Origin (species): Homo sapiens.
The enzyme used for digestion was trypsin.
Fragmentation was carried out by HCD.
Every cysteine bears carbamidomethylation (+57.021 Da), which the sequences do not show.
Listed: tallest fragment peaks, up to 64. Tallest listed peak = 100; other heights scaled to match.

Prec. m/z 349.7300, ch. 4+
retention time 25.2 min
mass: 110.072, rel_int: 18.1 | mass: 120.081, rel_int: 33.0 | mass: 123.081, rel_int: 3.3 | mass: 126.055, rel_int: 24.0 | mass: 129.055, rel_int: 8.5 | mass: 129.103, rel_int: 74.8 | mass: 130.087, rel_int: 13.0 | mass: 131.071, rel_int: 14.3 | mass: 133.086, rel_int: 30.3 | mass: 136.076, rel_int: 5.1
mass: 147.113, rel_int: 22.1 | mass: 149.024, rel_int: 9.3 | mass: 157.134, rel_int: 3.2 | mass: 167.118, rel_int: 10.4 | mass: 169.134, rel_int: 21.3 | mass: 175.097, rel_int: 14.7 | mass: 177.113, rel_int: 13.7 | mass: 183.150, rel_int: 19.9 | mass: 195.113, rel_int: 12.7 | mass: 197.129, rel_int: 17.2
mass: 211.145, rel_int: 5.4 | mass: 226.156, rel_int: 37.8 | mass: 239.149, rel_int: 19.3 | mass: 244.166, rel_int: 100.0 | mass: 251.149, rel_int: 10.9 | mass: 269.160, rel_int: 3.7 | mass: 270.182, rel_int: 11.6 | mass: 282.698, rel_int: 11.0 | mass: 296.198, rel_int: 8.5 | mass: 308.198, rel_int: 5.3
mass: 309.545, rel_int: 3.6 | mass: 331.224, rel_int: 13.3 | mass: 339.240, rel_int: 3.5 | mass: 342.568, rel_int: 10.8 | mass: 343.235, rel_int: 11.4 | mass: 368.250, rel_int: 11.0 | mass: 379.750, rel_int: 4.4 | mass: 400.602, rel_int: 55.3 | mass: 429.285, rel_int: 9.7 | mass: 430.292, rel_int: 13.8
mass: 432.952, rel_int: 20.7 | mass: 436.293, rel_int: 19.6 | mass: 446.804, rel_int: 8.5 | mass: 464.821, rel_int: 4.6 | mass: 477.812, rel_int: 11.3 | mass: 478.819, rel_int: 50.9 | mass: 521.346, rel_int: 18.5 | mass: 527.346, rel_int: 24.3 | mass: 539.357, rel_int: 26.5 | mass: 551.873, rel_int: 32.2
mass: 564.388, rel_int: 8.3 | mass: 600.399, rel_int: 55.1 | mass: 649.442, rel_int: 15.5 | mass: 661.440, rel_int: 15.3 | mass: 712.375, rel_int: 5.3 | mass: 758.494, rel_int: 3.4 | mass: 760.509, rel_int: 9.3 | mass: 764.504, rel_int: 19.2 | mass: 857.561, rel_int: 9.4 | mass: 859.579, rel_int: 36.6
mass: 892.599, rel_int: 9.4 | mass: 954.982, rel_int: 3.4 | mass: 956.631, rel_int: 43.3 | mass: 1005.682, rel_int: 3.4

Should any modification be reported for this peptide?
None to report.

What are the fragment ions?
y1+ +K = 147.113 | y2+ +P = 244.166 | y3+ +V = 343.235 | y5+ +PV = 539.357 | y5++ = 270.182 | y7+ +PK = 764.504 | y8+ +K = 892.599 | y8++ = 446.804 | y9+ +I = 1005.682 | y10++ +P = 551.873 | y10+++ = 368.250 | y11++ +P = 600.399 | y11+++ = 400.602 | y12+++ +P = 432.952 | b2+ +VP = 197.129 | b8+ = 857.561 | b8++ = 429.285 | b9++ +P = 477.812 | b10++ +V = 527.346 | y1-H2O+ = 129.103 | y1-NH3+ = 130.087 | y2-H2O+ = 226.156 | b6-NH3++ = 308.198 | a2+ = 169.134 | internal-PP-CO = 167.118 | internal-PI-CO = 183.150 | internal-PP = 195.113 | internal-PI = 211.145 | internal-PVV = 296.198 | internal-PIK = 339.240 | internal-PPIK = 436.293 | internal-PKPVV = 521.346 | internal-PIKPK = 564.388 | internal-PPIKPK = 661.440

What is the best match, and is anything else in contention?
VPPPIKPKPVVPK
Probability: 0.90
Runners-up: none close

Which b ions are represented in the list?
b2, b8, b9 and b10.